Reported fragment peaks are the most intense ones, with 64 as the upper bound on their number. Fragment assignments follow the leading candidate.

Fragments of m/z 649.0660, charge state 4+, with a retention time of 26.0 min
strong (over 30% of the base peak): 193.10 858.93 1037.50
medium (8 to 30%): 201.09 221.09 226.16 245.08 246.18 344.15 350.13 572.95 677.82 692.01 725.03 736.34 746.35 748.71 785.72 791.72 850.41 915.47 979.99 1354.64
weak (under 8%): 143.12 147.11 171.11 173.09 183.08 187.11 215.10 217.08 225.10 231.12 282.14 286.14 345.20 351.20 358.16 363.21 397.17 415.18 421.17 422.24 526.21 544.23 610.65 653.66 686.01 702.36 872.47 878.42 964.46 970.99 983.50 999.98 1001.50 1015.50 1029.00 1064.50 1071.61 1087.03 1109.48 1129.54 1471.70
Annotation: 858.93 -> y14^2, 193.10 -> a2, 1037.50 -> y17^2, 221.09 -> b2, 725.03 -> y18^3, 677.82 -> y11^2, 748.71 -> y19^3, 791.72 -> y20^3, 1354.64 -> y11, 746.35 -> y12^2, 915.47 -> y15^2, 245.08 -> internal-DE, 572.95 -> y14^3, 979.99 -> y16^2, 201.09 -> internal-EA, 226.16 -> internal-PK, 850.41 -> y14-NH3^2, 692.01 -> y17^3, 246.18 -> y2, 350.13 -> b3, 344.15 -> internal-VDE, 147.11 -> y1, 1087.03 -> y18^2, 215.10 -> internal-VD, 143.12 -> internal-AV-CO, 878.42 -> y7, 415.18 -> internal-EAVD, 970.99 -> y16-H2O^2, 173.09 -> internal-EA-CO, 1029.00 -> y17-NH3^2, 286.14 -> internal-AVD, 421.17 -> b4, 187.11 -> internal-VD-CO, 610.65 -> y15^3, 1129.54 -> y9, 225.10 -> internal-HS, 363.21 -> internal-PKH, 171.11 -> internal-AV, 653.66 -> y16^3, 358.16 -> internal-DEI, 217.08 -> internal-DE-CO, 183.08 -> internal-EA-H2O
What it could be:
- GYEAVDEIPKHPQNHSTWEEVK (99%)
Elemental formula: C115H169N31O38 | Calculated monoisotopic mass: 2592.2245 Da | Precursor mass error: +4.0 ppm | Intensity explained: 83% | Bonds covered: 13 of 21

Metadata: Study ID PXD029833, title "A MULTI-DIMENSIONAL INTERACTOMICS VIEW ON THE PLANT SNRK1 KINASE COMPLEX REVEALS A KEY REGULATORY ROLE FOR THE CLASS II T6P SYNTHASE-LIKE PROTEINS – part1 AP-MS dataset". The sample analysed here came from Arabidopsis thaliana. The digest was prepared with trypsin.